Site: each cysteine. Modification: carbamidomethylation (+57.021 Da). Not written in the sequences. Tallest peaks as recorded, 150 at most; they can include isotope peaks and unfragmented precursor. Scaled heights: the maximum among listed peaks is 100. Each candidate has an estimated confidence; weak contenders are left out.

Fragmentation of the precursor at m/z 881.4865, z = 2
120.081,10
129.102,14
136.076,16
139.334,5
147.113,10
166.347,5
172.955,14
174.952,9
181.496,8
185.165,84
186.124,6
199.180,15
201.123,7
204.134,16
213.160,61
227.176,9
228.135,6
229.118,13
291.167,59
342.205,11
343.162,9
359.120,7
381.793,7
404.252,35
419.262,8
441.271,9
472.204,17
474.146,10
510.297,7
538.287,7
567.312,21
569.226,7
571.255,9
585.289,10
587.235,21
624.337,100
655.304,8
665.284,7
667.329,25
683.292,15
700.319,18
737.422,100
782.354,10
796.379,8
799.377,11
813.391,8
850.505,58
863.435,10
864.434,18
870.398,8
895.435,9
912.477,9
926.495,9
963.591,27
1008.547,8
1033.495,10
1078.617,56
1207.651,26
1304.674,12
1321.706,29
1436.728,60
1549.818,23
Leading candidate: VLLDNEDLILGYISGK
Confidence: firm, 99%
Mods: none
Molecular formula: C80H132N18O26
Theoretical neutral mass: 1760.9560 Da
Precursor error: +1.4 ppm
Bond coverage: 14 of 15
Neutral mass: 1760.958 Da
Stretches of unproven order: V1-L2
Assignments: {"737.422": "y7", "624.337": "y6", "185.165": "a2", "213.160": "b2", "1436.728": "y13", "291.167": "y3", "850.505": "y8", "1078.617": "y10", "404.252": "y4", "1321.706": "y12", "963.591": "y9", "1207.651": "y11", "667.329": "b6-NH3", "1549.818": "y14", "567.312": "y5", "472.204": "internal-LDNE", "136.076": "imm. Y", "204.134": "y2", "199.180": "internal-LL-CO", "129.102": "y1-H2O", "229.118": "internal-LD", "1304.674": "y12-NH3", "342.205": "internal-LLD", "799.377": "b7", "474.146": "internal-DNED", "782.354": "b7-NH3", "147.113": "y1", "895.435": "b8-NH3", "441.271": "b4", "343.162": "internal-LDN", "227.176": "internal-LL", "912.477": "b8", "538.287": "b5-NH3", "201.123": "internal-IS", "359.120": "internal-DNE", "186.124": "y2-H2O"}

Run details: The sample material stems from Lathyrus oleraceus. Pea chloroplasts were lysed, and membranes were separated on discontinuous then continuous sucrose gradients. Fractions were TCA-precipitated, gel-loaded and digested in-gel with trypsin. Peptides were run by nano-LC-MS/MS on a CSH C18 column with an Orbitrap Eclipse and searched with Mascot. Conditions of this sample: material: chloroplast membrane fraction; extract: sucrose gradient membrane fraction, in-gel tryptic digest. Protein cleavage by trypsin. The mass spectrometer was Orbitrap Eclipse.